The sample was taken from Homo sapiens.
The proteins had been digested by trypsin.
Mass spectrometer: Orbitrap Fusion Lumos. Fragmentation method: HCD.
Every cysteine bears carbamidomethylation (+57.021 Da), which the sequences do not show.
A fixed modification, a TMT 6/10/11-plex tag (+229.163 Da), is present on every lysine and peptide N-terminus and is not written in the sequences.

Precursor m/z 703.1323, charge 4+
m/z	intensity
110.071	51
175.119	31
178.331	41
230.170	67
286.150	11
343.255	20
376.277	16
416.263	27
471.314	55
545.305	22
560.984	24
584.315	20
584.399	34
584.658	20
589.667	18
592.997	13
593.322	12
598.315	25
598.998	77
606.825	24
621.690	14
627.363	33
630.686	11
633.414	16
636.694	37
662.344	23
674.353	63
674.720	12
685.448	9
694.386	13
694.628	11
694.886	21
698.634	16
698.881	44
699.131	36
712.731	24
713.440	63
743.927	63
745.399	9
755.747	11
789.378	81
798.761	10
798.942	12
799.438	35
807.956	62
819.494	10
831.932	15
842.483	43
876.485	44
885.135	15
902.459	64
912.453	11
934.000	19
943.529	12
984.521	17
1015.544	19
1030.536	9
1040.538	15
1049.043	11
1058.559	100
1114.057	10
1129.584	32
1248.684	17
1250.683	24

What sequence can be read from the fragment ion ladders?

The precursor at m/z 703.1323 with charge 4+ has a neutral mass of 2808.500 Da.

y series | from C-terminus | start H2O + H+ (19.018):
y1 175.119: +156.101 = R
y3 416.263: +241.144 = a gap that fits L/I + Q (order open)
y4 545.305: +129.042 = E
y5 674.353: +129.048 = E
y6 789.378: +115.025 = D
y7 902.459: +113.081 = L/I
y8 1015.544: +113.085 = L/I
y9 1129.584: +114.040 = N
End of the y ladder to MH+: 1679.92 = a gap of unknown composition

For the b series, read from the N-terminus and start from a proton (1.007):
b1 343.255: +342.248 = L/I with the terminal +229.16
b2 471.314: +128.059 = Q
b3 584.399: +113.085 = L/I
b4 713.440: +129.041 = E
b5 842.483: +129.043 = E
b6 943.529: +101.046 = T
b7 1058.559: +115.030 = D

The complement of y 1129.584 lies 622.37 from b 1058.559: a gap of unknown composition

Together the steps give LQLEETD<gap 622.37>NLLDEE<gap 241.144>R, with each open stretch written as its mass. I and L are not distinguished.

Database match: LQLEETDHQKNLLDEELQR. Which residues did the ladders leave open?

HQK[TMT6plex] weighs 622.375, for the gap of 622.37.
LQ weighs 241.143, for the gap of 241.144.
Calculated mass 2808.502 Da; observed 2808.500 Da.

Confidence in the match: 0.99
Fragment ions: 1058.559 = b(7)+; 789.378 = y(6)+; 598.998 = b(11)+++; 230.170 = intact tag; 902.459 = y(7)+; 713.440 = b(4)+; 743.927 = y(10)++; 674.353 = y(5)+; 807.956 = y(11)++; 471.314 = b(2)+; 110.071 = imm(H); 698.881 = precursor-NH3++++; 876.485 = y(12)++; 842.483 = b(5)+; 636.694 = b(12)+++; 699.131 = precursor-NH3++++ M+1; 799.438 = y(11)-NH3++; 584.399 = b(3)+; 1129.584 = y(9)+; 175.119 = y(1)+; 416.263 = y(3)+; 598.315 = b(8)++; 712.731 = b(14)+++; 560.984 = b(10)+++; 662.344 = b(9)++; 545.305 = y(4)+; 343.255 = b(1)+; 584.658 = y(12)+++; 1015.544 = y(8)+; 934.000 = y(13)++; 984.521 = y(14)++; 698.634 = precursor-H2O++++; 943.529 = b(6)+; 286.150 = y(2)-NH3+; 1049.043 = y(15)++; 755.747 = b(15)+++; 798.761 = b(16)+++; 685.448 = a(4)+